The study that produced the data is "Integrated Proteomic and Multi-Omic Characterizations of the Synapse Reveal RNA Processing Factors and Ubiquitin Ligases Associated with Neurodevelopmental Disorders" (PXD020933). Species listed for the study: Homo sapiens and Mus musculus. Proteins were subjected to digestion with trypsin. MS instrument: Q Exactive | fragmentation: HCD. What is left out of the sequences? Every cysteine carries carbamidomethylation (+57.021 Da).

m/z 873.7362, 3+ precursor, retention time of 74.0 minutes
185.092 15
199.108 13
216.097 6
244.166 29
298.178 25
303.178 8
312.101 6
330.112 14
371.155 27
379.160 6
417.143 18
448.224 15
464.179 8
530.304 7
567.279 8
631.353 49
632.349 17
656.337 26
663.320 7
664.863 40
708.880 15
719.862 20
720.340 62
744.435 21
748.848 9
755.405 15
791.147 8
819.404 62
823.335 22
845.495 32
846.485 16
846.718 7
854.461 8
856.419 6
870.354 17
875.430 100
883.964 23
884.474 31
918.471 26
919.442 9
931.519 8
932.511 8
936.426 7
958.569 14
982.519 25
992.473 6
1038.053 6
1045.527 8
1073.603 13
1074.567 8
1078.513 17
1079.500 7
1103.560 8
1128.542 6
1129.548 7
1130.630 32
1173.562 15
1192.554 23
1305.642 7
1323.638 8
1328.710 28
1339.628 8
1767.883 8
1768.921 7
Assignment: SQMESM[+15.9949]LISGYALNCVVGSQGM[+15.9949]PK (55%); or SQM[+15.9949]ESMLISGYALNCVVGSQGM[+15.9949]PK (40%)
The doubt is over which residue is modified.
Precursor neutral mass: 2618.187 Da
Interpreted peaks (first sequence): 216.097 (b2); 244.166 (y2); 330.112 (b3-NH3); 448.224 (y4); 656.337 (y7-CH4SO); 663.320 (y6); 720.340 (y7); 755.405 (y8-CH4SO); 819.404 (y8); 823.335 (b7); 918.471 (y9); 936.426 (b8); 1078.513 (y10); 1128.542 (y21-NH3^2+); 1192.554 (y11); 1305.642 (y12)